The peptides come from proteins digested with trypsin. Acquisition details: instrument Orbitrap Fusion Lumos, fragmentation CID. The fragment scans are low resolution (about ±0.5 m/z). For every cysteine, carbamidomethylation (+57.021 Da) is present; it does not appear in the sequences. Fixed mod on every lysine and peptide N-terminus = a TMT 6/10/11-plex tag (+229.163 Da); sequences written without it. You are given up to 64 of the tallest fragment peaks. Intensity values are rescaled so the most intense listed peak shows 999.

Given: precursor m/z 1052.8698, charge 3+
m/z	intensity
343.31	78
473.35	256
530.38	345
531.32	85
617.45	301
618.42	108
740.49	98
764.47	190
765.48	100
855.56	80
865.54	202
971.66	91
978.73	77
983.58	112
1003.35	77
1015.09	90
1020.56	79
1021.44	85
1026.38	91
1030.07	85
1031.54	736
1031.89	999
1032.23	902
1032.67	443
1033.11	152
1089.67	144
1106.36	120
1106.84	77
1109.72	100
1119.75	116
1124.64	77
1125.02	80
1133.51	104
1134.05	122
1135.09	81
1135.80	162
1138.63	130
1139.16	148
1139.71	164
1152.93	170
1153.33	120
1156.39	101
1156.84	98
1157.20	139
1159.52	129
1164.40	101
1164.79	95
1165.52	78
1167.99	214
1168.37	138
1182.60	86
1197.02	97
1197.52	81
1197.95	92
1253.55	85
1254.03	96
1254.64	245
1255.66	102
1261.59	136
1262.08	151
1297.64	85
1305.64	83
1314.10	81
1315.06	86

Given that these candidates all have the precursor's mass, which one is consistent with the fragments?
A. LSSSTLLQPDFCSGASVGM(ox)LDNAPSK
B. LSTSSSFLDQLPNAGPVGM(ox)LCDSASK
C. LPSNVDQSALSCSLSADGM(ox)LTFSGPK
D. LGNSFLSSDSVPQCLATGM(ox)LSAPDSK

LPSNVDQSALSCSLSADGM(ox)LTFSGPK, listed as C. In terms of matched b and y ions, the counts are 2 for A, 8 for B, 13 for C and 2 for D.

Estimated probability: 0.99
Annotated peaks: 343.31 is b1, 473.35 is y2, 530.38 is y3, 531.32 is y3 13C, 617.45 is y4, 618.42 is y4 13C, 740.49 is b5, 764.47 is y5, 765.48 is y5 13C, 855.56 is b6, 865.54 is y6, 978.73 is y7, 983.58 is b7, 1124.64 is b9-NH3, 1182.60 is y9, 1197.02 is b21^2, 1254.64 is b10, 1255.66 is b10 13C, 1261.59 is b22-H2O^2, 1297.64 is y10, 1314.10 is b23^2